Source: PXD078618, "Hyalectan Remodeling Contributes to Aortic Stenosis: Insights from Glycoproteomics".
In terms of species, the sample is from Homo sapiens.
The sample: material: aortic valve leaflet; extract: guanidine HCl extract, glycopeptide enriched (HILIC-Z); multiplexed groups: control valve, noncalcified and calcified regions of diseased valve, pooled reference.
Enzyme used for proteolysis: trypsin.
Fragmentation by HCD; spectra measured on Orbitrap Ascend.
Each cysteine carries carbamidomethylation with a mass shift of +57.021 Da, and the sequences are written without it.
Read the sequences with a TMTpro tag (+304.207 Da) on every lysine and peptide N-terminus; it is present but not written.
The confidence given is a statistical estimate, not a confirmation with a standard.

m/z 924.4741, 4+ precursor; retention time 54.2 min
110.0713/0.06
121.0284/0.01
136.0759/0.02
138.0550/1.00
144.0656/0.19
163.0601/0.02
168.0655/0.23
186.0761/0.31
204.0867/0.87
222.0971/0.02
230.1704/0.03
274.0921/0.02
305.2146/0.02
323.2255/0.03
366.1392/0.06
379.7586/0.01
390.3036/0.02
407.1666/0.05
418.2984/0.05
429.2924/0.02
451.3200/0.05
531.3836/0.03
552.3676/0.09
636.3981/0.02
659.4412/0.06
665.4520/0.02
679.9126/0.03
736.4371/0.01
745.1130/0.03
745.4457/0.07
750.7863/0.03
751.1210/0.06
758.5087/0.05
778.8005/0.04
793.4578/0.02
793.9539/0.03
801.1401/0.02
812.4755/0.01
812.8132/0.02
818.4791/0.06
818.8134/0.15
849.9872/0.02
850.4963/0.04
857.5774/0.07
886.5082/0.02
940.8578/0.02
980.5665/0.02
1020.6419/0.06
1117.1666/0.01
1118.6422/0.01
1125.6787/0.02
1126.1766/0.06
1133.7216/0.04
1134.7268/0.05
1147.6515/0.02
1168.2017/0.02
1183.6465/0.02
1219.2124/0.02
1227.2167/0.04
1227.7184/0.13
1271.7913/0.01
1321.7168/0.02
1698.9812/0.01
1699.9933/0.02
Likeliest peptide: LLQVVYLHSNNITK plus an N-glycan near 1445 Da; its composition is open (0.90)
Precursor neutral mass: 3693.867 Da
Labelled peaks: 110.0713 is Imm-H, 136.0759 is Imm-Y, 138.0550 is HexNAc fragment, 144.0656 is HexNAc fragment, 168.0655 is HexNAc-2H2O, 186.0761 is HexNAc-H2O, 204.0867 is HexNAc, 305.2146 is intact tag, 366.1392 is HexHexNAc, 390.3036 is a1, 418.2984 is b1, 451.3200 is y1, 531.3836 is b2, 552.3676 is y2, 659.4412 is b3, 665.4520 is y3, 736.4371 is b10²⁺, 750.7863 is Y0³⁺, 751.1210 is Y0³⁺ M+1, 758.5087 is b4, 793.4578 is b11²⁺, 793.9539 is b11²⁺ M+1, 818.4791 is Y1³⁺, 818.8134 is Y1³⁺ M+1, 857.5774 is b5, 980.5665 is y6, 1020.6419 is b6, 1125.6787 is Y0²⁺, 1133.7216 is b7, 1134.7268 is b7 M+1, 1227.2167 is Y1²⁺, 1698.9812 is b12, 1699.9933 is b12 M+1